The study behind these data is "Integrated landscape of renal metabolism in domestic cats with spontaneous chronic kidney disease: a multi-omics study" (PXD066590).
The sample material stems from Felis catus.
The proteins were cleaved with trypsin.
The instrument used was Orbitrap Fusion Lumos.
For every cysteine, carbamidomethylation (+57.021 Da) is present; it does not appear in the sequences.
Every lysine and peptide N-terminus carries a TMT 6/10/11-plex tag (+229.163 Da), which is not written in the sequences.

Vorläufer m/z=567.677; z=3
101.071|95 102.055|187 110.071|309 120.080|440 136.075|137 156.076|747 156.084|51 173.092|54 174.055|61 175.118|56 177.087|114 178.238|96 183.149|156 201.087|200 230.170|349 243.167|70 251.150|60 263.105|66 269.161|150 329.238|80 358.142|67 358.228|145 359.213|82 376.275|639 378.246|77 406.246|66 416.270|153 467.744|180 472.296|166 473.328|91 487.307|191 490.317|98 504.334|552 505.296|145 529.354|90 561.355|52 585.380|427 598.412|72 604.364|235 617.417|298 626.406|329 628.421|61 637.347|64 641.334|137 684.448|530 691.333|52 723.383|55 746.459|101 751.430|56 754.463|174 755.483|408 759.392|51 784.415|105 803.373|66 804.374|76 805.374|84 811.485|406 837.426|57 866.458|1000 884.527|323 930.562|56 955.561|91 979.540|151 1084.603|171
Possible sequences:
* EILVAEAELQK (0.99)
Modifications: only the fixed ones | Molecular formula: C71[13C]8H135N15[15N]2O23 | Monoisotopic mass: 1700.0126 Da | Bond coverage: 10 of 10 | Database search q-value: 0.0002 | Measured neutral mass: 1700.009 Da
Peak annotations: 101.07 = imm(Q), 102.06 = imm(E), 230.17 = whole tag, 359.21 = b1, 376.28 = y1, 472.30 = b2, 487.31 = y2-NH3, 504.33 = y2, 585.38 = b3, 617.42 = y3, 684.45 = b4, 746.46 = y4, 755.48 = b5, 884.53 = b6, 955.56 = b7, 1084.60 = b8